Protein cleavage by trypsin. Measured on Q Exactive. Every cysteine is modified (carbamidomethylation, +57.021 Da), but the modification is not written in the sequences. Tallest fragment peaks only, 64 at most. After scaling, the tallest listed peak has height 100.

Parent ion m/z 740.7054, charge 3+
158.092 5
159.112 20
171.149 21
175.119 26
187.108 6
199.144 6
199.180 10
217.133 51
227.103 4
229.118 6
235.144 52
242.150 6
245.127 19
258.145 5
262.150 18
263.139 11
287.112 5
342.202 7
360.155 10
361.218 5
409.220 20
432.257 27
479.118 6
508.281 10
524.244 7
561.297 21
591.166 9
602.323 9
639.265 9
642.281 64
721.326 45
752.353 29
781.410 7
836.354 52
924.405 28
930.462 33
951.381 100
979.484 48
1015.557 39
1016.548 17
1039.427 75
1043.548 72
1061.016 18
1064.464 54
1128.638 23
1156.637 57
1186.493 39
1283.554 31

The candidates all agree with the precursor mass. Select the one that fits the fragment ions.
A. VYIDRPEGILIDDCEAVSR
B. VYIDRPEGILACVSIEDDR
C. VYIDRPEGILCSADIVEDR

Which one? A, VYIDRPEGILIDDCEAVSR.

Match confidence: 0.99
Fragment assignments: 158.092 = y1-NH3; 159.112 = internal VS-CO; 175.119 = y1; 187.108 = internal VS; 227.103 = internal PE; 229.118 = internal ID; 235.144 = a2; 245.127 = b2-H2O; 258.145 = internal AVS; 262.150 = y2; 263.139 = b2; 342.202 = internal LID; 361.218 = y3; 432.257 = y4; 561.297 = y5; 721.326 = y6; 836.354 = y7; 930.462 = b8; 951.381 = y8; 979.484 = y17++; 1015.557 = a9; 1043.548 = b9; 1061.016 = y18++; 1064.464 = y9; 1128.638 = a10; 1156.637 = b10